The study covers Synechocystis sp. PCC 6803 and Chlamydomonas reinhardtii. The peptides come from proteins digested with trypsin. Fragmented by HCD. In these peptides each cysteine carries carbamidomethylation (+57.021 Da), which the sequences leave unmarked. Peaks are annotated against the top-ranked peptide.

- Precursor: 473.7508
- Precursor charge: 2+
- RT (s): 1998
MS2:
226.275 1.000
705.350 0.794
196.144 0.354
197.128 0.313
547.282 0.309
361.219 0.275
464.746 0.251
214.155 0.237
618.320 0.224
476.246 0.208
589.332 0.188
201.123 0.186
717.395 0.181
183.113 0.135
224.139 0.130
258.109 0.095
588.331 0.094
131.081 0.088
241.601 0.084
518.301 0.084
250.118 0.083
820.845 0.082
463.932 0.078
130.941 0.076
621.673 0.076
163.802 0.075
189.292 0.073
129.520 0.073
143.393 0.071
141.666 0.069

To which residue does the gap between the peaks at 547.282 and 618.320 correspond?
It works out to 71.038, which fits alanine (A) (residue mass 71.037).

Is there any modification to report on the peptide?
No.

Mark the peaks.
{"183.11": "internal-LS-H2O", "201.12": "internal-LS", "214.16": "a2", "224.14": "b2-H2O", "258.11": "internal-AAD", "361.22": "y3", "464.75": "p-H2O²⁺", "476.25": "y4", "547.28": "y5", "618.32": "y6", "705.35": "y7"}

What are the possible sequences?
  QLSAADVSR: 0.99